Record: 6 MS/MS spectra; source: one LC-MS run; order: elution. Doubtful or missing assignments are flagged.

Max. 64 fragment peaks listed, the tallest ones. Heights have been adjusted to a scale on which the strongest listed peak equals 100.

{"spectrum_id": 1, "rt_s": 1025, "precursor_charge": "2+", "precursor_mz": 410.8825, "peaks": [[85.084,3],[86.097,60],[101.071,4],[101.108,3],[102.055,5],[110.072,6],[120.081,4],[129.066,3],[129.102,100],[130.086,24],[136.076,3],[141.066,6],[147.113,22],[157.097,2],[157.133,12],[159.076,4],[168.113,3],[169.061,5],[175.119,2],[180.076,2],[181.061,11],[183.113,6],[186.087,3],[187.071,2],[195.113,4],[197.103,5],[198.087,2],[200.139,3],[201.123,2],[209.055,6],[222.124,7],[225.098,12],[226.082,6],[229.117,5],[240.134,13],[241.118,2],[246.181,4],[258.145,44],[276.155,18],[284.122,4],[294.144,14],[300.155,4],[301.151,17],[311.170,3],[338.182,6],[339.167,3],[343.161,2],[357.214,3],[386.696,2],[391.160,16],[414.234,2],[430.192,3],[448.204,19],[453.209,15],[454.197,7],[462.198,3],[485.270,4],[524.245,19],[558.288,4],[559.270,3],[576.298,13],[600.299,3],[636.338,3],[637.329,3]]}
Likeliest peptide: not identified
Precursor neutral mass: 819.750 Da

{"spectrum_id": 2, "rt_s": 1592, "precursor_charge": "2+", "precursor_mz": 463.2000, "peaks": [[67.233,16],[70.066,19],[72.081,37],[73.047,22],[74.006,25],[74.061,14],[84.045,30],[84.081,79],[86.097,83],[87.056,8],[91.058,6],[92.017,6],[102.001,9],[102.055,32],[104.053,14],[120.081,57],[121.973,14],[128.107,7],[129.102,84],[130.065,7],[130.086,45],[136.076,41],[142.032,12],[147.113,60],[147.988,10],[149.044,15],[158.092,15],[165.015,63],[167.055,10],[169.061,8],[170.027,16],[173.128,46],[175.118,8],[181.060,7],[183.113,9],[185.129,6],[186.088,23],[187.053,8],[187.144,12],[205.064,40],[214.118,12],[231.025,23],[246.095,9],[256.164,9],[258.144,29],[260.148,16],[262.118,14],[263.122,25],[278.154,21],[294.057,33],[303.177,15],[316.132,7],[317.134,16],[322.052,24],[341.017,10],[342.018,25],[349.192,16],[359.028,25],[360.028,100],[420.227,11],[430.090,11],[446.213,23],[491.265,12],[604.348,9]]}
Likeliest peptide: TAM[Oxidation]EDSQK
Confidence: outside chance, 35%
Competing matches: anything else (favoured, 65%)
Precursor neutral mass: 924.385 Da
What each peak is:
m/z 74.061: a1
m/z 84.045: imm(E-H2O)
m/z 84.081: imm(K-NH3)
m/z 102.055: imm(E)
m/z 104.053: imm(M)
m/z 129.102: y1-H2O
m/z 130.086: y1-NH3
m/z 147.113: y1
m/z 258.144: y2-NH3

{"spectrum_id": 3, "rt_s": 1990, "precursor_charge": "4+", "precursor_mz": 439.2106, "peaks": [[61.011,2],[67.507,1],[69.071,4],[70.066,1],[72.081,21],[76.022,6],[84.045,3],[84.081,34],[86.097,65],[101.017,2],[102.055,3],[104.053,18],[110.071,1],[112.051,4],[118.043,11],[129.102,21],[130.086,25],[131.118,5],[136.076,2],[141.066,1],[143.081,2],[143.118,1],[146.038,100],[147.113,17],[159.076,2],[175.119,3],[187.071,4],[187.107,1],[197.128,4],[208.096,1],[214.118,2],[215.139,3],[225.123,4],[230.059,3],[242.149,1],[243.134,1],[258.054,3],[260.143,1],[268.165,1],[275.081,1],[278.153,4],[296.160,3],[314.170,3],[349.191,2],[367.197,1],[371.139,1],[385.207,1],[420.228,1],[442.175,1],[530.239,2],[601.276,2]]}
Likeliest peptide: no peptide assigned
Precursor neutral mass: 1752.813 Da

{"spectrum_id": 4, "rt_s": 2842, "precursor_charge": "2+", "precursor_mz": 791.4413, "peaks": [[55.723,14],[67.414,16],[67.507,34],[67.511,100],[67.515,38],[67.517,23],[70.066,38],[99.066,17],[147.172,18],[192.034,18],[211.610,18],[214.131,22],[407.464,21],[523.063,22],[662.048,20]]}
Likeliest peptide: GRDQIKFSFSVLGK
Confidence: outside chance, 25%
Competing matches: anything else (favoured, 75%)
Precursor neutral mass: 1580.868 Da
What each peak is:
m/z 214.131: b2

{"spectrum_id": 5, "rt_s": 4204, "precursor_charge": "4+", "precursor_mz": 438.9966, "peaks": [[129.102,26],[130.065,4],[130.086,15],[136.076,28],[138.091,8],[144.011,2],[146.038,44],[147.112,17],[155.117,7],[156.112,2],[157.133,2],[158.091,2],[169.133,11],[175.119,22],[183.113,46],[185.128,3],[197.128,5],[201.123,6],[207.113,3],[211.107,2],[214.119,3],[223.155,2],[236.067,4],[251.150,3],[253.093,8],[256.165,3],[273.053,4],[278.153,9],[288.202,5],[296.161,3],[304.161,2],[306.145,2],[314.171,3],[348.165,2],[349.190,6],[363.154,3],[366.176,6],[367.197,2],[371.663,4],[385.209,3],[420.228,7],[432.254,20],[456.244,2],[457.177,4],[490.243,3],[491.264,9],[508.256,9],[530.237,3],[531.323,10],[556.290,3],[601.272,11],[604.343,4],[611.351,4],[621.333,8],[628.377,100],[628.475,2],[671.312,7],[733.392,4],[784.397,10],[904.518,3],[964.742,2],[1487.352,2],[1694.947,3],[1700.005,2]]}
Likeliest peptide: EVLDHLAAYIPVKER
Confidence: probable, 90%
Modified residues: none
Formula: C80H129N21O23
Calculated mass: 1751.9570 Da
Protein's organism: Priestia megaterium
Precursor neutral mass: 1751.957 Da
What each peak is:
m/z 136.076: imm(Y)
m/z 158.091: y1-NH3
m/z 175.119: y1
m/z 201.123: a2
m/z 211.107: b2-H2O
m/z 256.165: internal-LAA
m/z 304.161: y2
m/z 306.145: internal-AAY
m/z 366.176: internal-LDH
m/z 432.254: y3
m/z 531.323: y4
m/z 611.351: y5-NH3
m/z 628.377: y5
m/z 904.518: y7

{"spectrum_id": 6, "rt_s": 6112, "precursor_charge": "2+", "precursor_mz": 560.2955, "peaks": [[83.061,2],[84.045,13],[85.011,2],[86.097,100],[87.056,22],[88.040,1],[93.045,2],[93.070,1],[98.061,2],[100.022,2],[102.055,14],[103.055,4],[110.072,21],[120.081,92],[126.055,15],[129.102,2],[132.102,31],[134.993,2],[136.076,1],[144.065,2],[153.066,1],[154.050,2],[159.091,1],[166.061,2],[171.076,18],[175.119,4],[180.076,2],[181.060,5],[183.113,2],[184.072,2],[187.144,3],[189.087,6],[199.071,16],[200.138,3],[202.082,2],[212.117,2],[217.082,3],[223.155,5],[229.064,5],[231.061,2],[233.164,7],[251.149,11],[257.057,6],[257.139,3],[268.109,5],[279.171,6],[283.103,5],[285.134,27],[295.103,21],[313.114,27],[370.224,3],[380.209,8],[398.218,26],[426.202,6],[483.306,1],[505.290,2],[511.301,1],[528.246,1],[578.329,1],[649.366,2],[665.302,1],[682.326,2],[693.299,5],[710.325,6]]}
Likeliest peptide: unassigned
Precursor neutral mass: 1118.576 Da

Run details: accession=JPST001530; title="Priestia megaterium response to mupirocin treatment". The biological material was derived from Priestia megaterium NBRC 15308 = ATCC 14581. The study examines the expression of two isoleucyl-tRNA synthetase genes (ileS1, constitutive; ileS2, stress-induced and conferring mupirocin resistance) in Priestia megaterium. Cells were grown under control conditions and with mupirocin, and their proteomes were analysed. Proteomic analysis of Priestia megaterium cells on a Q Exactive mass spectrometer. The sample: strain: NBRC 15308 (ATCC 14581). Protease for the digest: trypsin. What were the spectra measured on? Q Exactive.